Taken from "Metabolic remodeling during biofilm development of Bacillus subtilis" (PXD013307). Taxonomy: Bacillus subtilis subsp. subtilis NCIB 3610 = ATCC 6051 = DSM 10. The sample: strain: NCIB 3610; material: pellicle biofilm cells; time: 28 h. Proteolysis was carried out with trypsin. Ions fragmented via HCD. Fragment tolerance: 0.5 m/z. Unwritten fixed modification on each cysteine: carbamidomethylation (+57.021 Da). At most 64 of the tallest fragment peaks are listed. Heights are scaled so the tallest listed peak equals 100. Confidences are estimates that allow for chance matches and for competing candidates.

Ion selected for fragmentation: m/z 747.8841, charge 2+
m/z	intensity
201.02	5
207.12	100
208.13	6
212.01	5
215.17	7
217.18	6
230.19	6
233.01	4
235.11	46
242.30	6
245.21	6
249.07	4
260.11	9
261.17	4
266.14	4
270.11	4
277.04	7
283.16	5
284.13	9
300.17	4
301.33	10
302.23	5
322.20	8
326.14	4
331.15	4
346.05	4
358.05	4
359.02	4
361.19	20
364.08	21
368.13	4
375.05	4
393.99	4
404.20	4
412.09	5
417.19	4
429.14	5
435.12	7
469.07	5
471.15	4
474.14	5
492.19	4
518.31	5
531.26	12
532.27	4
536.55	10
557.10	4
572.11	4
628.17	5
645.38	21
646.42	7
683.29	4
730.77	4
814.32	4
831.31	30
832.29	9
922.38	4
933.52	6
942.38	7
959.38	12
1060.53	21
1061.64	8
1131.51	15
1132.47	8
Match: SFEATQWNGLTIK
Assignment confidence: secure, 99%
Precursor mass error: +1.5 ppm
Share of listed intensity explained: 63%
Backbone bonds with an ion: 9 of 12
Protein match: Major biofilm matrix component (tasA, P54507)
Observed mass: 1493.754 Da
Order not fixed by the main ion series: S1-F2, G9-L10, I12-K13
Fragment annotation:
- 207.12: a2
- 235.11: b2
- 831.31: y7
- 1060.53: y9
- 645.38: y6
- 364.08: b3
- 361.19: y3
- 1131.51: y10
- 959.38: y8
- 531.26: y5
- 260.11: y2
- 1132.47: y10 iso1
- 1061.64: y9 iso1
- 435.12: b4
- 646.42: y6 iso1
- 942.38: y8-17
- 217.18: b2-18
- 518.31: b5-18
- 532.27: y5 iso1
- 346.05: b3-18
- 417.19: b4-18
- 814.32: y7-17